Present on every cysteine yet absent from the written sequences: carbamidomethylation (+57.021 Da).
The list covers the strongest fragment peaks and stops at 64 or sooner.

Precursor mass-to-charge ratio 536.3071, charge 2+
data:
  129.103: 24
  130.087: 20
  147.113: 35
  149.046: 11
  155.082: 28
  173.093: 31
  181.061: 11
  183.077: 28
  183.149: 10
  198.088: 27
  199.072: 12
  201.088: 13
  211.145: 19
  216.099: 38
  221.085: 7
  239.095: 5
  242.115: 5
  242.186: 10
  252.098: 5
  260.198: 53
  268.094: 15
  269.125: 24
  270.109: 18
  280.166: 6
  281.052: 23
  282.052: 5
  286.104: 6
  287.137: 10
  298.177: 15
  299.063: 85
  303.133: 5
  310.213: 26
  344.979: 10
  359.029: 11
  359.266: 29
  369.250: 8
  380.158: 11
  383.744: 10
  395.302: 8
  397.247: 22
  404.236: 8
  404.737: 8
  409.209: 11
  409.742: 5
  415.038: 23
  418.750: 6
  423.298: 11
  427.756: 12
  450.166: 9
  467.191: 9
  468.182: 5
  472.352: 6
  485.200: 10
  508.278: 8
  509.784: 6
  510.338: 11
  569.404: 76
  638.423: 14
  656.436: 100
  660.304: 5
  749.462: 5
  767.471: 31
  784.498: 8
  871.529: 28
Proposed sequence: EASQSPLVLK 0.99
Elemental formula: C47H82N12O16
Calculated mass: 1070.5972 Da
Mass error: +2.3 ppm
Source protein: Metastasis-associated protein MTA1 (MTA1, Q13330)
Residues: 518-527
Order not fixed by the main ion series: E1-A2
Peak labels: y1-18 (129.103) | y1-17 (130.087) | y1 (147.113) | a2 (173.093) | b2-18 (183.077) | int. PL-28 (183.149) | int. SQ-18 (198.088) | b2 (201.088) | int. PL (211.145) | int. SQ (216.099) | y2-18 (242.186) | y2 (260.198) | int. ASQ-18 (269.125) | b3-18 (270.109) | int. SPL-18 (280.166) | int. ASQ (287.137) | int. SPL (298.177) | int. SQS (303.133) | int. PLV (310.213) | y3 (359.266) | y7-18^2 (383.744) | int. SPLV (397.247) | int. PLVL (423.298) | y8-17^2 (427.756) | y4 (472.352) | b5-18 (485.200) | y5 (569.404) | y6-18 (638.423) | y6 (656.436) | y7-17 (767.471) | y7 (784.498) | y8 (871.529)

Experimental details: Origin (species): Homo sapiens. Tandem mass spectra were obtained by HCD.